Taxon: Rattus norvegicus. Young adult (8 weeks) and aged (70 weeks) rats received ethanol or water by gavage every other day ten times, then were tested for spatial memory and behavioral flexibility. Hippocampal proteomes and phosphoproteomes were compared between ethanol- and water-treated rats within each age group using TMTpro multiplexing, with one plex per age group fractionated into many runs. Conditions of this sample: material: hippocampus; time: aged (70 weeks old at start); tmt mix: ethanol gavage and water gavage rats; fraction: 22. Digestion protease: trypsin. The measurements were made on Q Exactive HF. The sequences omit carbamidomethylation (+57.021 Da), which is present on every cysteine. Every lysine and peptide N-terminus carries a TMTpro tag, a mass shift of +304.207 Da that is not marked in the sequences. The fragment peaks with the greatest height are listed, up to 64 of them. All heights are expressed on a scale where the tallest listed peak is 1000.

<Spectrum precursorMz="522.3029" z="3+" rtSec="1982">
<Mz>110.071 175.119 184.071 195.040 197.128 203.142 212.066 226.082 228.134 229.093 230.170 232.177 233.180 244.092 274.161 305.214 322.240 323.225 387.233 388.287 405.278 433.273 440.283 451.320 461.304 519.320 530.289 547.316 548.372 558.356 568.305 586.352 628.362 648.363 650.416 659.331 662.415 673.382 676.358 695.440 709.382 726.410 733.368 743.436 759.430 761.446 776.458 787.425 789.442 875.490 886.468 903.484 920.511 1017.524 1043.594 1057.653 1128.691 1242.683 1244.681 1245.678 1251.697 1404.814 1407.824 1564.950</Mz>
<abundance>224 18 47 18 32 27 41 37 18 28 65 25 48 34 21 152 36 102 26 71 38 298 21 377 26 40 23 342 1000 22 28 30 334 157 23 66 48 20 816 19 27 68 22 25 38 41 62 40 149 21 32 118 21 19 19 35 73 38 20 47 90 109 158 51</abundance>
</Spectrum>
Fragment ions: 451.320 = y1 +K | 548.372 = y2 +P | 662.415 = y3 +N | 776.458 = y4 +N | 433.273 = b1 +Q | 547.316 = b2 +N | 676.358 = b3 +E | 789.442 = b4 +I | 903.484 = b5 +N | 1017.524 = b6 +N | 759.430 = y4-NH3 | 530.289 = b2-NH3 | 659.331 = b3-NH3 | 405.278 = a1 | 519.320 = a2 | 648.363 = a3 | 761.446 = a4 | 875.490 = a5 | 226.082 = internal-NE-H2O | 228.134 = internal-IN | 229.093 = internal-NN | 244.092 = internal-NE | 305.214 = cleaved tag
Proposed sequence: QNEINNPK
Assignment confidence: high
Mods: only the fixed ones
Error: +0.2 ppm
Share of listed intensity explained: 64%
Bonds covered: 7 of 7
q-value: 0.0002
Taxon: Rattus norvegicus
Order not shown by the fragments: none